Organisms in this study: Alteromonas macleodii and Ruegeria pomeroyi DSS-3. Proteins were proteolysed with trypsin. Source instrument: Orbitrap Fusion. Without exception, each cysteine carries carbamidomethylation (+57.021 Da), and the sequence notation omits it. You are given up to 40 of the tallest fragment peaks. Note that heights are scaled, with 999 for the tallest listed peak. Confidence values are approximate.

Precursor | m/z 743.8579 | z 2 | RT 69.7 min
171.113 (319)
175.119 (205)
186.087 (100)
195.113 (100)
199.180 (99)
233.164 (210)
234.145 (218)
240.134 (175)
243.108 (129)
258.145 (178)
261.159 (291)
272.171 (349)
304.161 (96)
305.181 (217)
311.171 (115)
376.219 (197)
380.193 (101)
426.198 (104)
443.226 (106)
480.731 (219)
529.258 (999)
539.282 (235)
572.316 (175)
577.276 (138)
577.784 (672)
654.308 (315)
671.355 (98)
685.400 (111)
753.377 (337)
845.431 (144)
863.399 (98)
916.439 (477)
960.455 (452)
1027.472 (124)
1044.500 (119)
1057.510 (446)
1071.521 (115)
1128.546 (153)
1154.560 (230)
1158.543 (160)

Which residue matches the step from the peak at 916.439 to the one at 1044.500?
The gap amounts to 128.061; the matching residue is glutamine (Q) at residue mass 128.059.

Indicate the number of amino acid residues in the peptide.
Number of residues: 14.

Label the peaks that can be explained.
m/z 916.439: y8
m/z 753.377: y7
m/z 171.113: b2
m/z 654.308: y6
m/z 539.282: y5
m/z 234.145: y2
m/z 305.181: y3
m/z 376.219: y4
m/z 258.145: b3
m/z 240.134: b3-18
m/z 1158.543: y10
m/z 1027.472: y9-17
m/z 1044.500: y9
m/z 311.171: b4-18
m/z 443.226: b5
m/z 426.198: b5-17

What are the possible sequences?
LGSANQYVDYAASK (90%)

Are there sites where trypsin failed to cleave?
The peptide contains none.